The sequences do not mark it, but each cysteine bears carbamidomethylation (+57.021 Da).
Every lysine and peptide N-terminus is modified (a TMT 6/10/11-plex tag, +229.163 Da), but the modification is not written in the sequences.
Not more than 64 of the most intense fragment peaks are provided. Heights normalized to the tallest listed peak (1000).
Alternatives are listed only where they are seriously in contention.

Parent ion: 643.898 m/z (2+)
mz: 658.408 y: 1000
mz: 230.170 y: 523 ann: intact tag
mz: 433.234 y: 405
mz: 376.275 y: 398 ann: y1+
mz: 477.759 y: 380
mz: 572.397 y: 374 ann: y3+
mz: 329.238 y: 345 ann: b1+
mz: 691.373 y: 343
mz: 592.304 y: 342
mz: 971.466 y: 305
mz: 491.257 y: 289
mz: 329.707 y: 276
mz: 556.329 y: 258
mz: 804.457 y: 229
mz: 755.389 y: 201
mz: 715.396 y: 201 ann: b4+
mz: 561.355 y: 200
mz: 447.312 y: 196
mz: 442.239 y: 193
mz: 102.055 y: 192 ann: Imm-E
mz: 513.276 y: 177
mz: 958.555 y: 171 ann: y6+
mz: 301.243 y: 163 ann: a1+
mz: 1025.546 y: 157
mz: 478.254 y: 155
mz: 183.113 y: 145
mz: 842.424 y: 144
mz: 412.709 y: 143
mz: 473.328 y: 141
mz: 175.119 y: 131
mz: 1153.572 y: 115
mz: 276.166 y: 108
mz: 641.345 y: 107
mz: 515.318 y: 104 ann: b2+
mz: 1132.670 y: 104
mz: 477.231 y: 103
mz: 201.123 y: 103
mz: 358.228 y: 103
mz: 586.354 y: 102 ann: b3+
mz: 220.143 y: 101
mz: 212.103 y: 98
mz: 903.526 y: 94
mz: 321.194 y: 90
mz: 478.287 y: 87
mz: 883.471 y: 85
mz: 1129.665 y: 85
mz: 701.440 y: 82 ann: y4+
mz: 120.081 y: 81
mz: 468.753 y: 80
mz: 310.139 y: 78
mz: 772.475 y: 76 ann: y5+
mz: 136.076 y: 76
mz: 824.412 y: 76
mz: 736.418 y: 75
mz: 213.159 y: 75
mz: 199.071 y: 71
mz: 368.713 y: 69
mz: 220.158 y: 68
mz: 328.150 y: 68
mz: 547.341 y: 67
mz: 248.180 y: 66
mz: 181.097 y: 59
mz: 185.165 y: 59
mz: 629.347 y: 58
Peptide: VWAEPVK
Match probability: 0.98
Share of listed intensity explained: 25%
Backbone bonds with an ion: 5 of 6
Observed mass: 1285.781 Da
Order not fixed by the main ion series: P5-V6
Probable second peptide in the scan: QPTPTEAAVLVTGTSAR (3+, m/z 643.36): y1+ 175.12, y5+ 491.26, b3+ 556.33, y6+ 592.30, y7+ 691.37, y8+ 804.46, b6+ 883.47, y9+ 903.53, b8+ 1025.55

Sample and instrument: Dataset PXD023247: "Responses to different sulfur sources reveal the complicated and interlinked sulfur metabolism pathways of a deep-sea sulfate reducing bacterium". Sample: Oceanidesulfovibrio marinus. Sample details: run type: fraction series; strain: CS1; material: cells. Protease: trypsin. Instrument: Q Exactive Plus, HCD.